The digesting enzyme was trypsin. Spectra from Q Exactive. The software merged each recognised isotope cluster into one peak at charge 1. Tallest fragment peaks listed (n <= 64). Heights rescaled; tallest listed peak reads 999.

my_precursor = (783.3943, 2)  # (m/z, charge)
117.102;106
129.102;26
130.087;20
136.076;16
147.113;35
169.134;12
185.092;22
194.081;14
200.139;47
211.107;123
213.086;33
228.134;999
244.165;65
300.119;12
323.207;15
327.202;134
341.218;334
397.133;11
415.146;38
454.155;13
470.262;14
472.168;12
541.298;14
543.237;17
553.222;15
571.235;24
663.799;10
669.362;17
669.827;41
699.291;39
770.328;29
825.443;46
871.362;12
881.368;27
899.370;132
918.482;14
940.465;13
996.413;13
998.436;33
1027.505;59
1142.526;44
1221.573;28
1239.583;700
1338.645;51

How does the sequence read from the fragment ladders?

For precursor m/z 783.3943 and charge 2+: neutral mass 1564.774 Da.

y series, C-terminal end first, starting from the mass of water plus a proton (19.018):
y1 147.113: +128.095 = K
y2 244.165: +97.052 = P
y3 341.218: +97.053 = P
y4 470.262: +129.044 = E
y5 541.298: +71.036 = A
y6 669.362: +128.064 = Q
y8 825.443: +156.081 = a gap (could be G + V, in either order)
y9 940.465: +115.022 = D
y10 1027.505: +87.040 = S
y11 1142.526: +115.021 = D
y12 1239.583: +97.057 = P
y13 1338.645: +99.062 = V
Going from the last y ion to the whole peptide (MH+): 227.14 = a gap (could be A + R, or L/I + N, or Q + V, in either order)

Reading from the N-terminal end, the b series starts at a proton (1.007):
b2 228.134: +227.127 = a gap (could be A + R, or L/I + N, or Q + V, in either order)
b3 327.202: +99.068 = V

These steps get as far as [227.127 Da]VPDSD[156.081 Da]QAEPPK, leaving the gaps open.

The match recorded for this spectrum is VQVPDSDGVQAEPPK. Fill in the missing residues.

227.127: VQ, 227.127 by calculation
156.081: GV, 156.090 by calculation
The peptide's calculated mass is 1564.773 Da.

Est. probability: 99%
Fragment annotation: b2 at 228.134; y12 at 1239.583; y3 at 341.218; b3 at 327.202; b2-17 at 211.107; y2 at 244.165; y10 at 1027.505; y13 at 1338.645; a2 at 200.139; y8 at 825.443; y11 at 1142.526; y13^2 at 669.827; int(PDSD) at 415.146; y1 at 147.113; int(PD) at 213.086; y12-18 at 1221.573; y1-18 at 129.102; int(PDSDGV) at 571.235; int(PD-28) at 185.092; y1-17 at 130.087; y6 at 669.362; y3-18 at 323.207; y5 at 541.298; y4 at 470.262; y9 at 940.465; int(PDS) at 300.119; int(PDSDG) at 472.168